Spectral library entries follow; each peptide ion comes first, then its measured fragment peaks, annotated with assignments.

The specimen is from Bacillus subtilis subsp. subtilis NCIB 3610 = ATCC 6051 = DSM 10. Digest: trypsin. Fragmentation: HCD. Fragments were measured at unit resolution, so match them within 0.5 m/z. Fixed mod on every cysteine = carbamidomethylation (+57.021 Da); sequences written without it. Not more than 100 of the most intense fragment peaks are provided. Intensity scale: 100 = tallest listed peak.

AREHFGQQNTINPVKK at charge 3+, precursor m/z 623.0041
204.1	5	?
211.1	6	b2-NH3+
215.1	6	?
217.1	6	?
226.1	5	?
234.1	8	?
235.2	28	?
243.1	6	?
244.2	7	?
257.2	9	y2-H2O+
258.1	7	?
262.0	7	?
263.1	7	?
275.2	20	y2+
279.1	8	?
280.1	6	?
288.1	5	?
300.2	9	?
307.1	5	?
311.0	5	?
321.2	5	?
325.1	8	?
326.1	9	?
328.2	5	?
344.1	9	?
345.2	100	?
346.3	5	?
349.9	10	b6++ or y6++
363.1	6	?
372.9	5	?
389.8	5	?
391.3	10	?
399.7	16	?
408.4	7	?
409.2	6	?
413.8	21	b7++
419.1	6	?
422.1	8	?
428.0	5	?
447.1	11	?
452.1	5	?
460.1	5	?
463.8	6	?
466.0	8	?
471.2	14	y4+
477.1	8	?
477.8	20	b8++
483.0	6	?
494.1	30	b4+
495.1	9	b4+ isotope
507.9	5	?
510.1	8	?
512.4	7	?
513.5	7	?
520.9	12	?
522.2	8	?
524.3	7	?
526.3	5	?
531.0	5	?
534.9	16	b9++
541.1	8	?
548.0	5	?
552.7	5	?
559.2	13	?
561.0	6	?
562.2	6	?
563.3	7	?
564.3	9	?
568.0	10	?
571.2	7	?
576.3	20	b10-H2O++ or y10-H2O++
577.2	11	?
579.2	13	?
585.3	35	y5+ or b10++
587.2	10	?
588.1	12	?
605.2	39	y11-H2O++ or y11-NH3++
606.1	23	?
611.4	9	?
613.3	8	?
614.2	20	y11++
615.0	5	?
617.4	34	precursor-H2O+++
632.9	6	?
641.5	14	b5+
689.9	11	b12-H2O++
690.9	6	?
698.5	38	y6+
699.3	14	y6+ isotope
738.4	5	?
747.6	5	?
797.9	6	?
799.4	9	y7+
826.3	10	b7+
913.5	11	y8+
954.6	7	?
964.3	19	?
965.4	10	?
1041.5	6	y9+
1127.3	5	?
Confidence: almost certain

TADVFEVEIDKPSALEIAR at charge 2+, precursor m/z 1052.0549
201.2	3	?
215.1	4	?
229.2	6	?
234.2	3	?
235.1	3	?
237.2	4	?
244.1	3	?
246.2	6	y2+
247.2	5	?
270.0	4	b3-H2O+
277.1	17	?
286.1	4	?
288.1	63	b3+
289.0	5	?
330.1	3	?
342.1	6	y3-NH3+
348.1	3	?
350.3	3	?
358.3	6	?
359.2	34	y3+
360.2	5	y3+ isotope
362.1	4	?
369.1	9	b4-H2O+
372.1	3	?
376.2	15	?
377.2	4	?
387.2	24	b4+
388.1	3	b4+ isotope
399.2	4	?
417.1	5	?
435.2	6	?
445.1	6	?
446.1	3	?
447.2	4	?
454.7	3	?
457.1	3	?
470.2	3	y4-H2O+
471.3	4	?
472.9	6	?
474.1	4	?
475.2	6	?
477.2	4	?
480.0	3	?
488.2	11	y4+
489.1	4	y4+ isotope
491.1	6	?
498.2	5	?
505.2	5	?
506.1	9	a5+
516.2	14	b5-H2O+
534.2	15	b5+
544.3	3	?
546.1	5	?
562.1	6	?
564.2	5	?
590.3	4	?
593.1	3	?
601.3	5	y5+
617.1	4	?
618.7	3	?
635.3	6	a6+
645.2	14	b6-H2O+
646.3	5	?
663.1	24	b6+
664.1	4	b6+ isotope
671.4	4	?
672.2	4	?
675.2	4	?
676.1	3	?
711.4	3	?
719.2	4	?
720.8	7	?
734.4	4	a7+
741.0	3	?
744.3	9	b7-H2O+
759.4	4	y7+
762.2	13	b7+
774.2	3	?
775.3	3	?
776.4	3	?
785.2	7	?
785.8	4	?
792.2	3	?
839.2	3	?
856.6	100	y8+
859.1	19	y15++
873.2	3	?
874.2	3	?
891.3	8	b8+
908.6	12	y16++
966.4	12	y17++ or y9-H2O+
984.6	59	y9+
985.9	8	?
1001.8	3	?
1002.6	4	?
1034.3	4	?
1043.4	8	?
1099.5	42	y10+
1100.6	17	y10+ isotope
1165.4	4	?
Confidence: almost certain

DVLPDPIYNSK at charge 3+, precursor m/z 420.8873
201.1	25	?
211.1	21	?
212.3	9	?
213.2	66	?
215.1	88	b2+
216.2	80	?
217.1	14	?
221.1	8	?
223.1	7	?
224.9	8	?
226.1	8	?
227.3	8	?
229.1	9	?
234.1	27	y2+
235.1	10	?
237.1	36	?
244.2	21	?
245.1	8	?
247.2	12	?
249.1	12	?
250.2	14	?
251.1	13	?
256.2	19	?
258.3	9	?
265.2	8	?
267.2	8	?
278.1	11	?
279.1	12	?
282.2	14	?
283.3	16	?
292.1	10	?
296.2	11	?
306.3	8	?
308.2	15	?
310.1	33	b3-H2O+ or b6-H2O++
312.2	22	?
313.1	21	?
322.2	9	?
326.2	41	?
327.2	11	?
328.1	70	b3+
329.2	12	?
330.1	53	?
331.1	18	?
347.2	9	?
348.1	29	y3+
350.1	12	?
352.3	20	?
356.3	10	?
359.1	8	?
361.2	19	y6++
361.9	10	?
364.7	18	?
374.2	11	?
375.2	18	?
381.1	9	?
385.4	16	?
391.2	8	?
393.1	15	?
395.1	16	?
397.2	7	a4+
403.1	22	?
404.2	12	?
409.1	11	?
412.0	24	?
423.2	17	?
425.2	23	b4+
451.2	8	?
458.1	14	?
467.4	25	y8++
475.2	8	?
476.2	11	?
493.1	100	?
494.2	43	?
499.2	30	?
506.2	12	?
508.3	16	?
511.2	86	y4+
512.1	20	y4+ isotope
515.1	8	?
522.3	20	?
524.1	9	?
536.3	9	?
538.9	18	?
540.2	22	b5+
606.2	12	?
609.3	9	?
612.3	15	?
624.2	14	y5+
637.2	30	b6+
638.3	9	b6+ isotope
656.2	14	?
657.2	9	?
703.3	38	?
704.3	14	?
721.3	45	y6+
722.4	8	y6+ isotope
727.3	14	?
728.3	10	?
836.1	11	?
Confidence: almost certain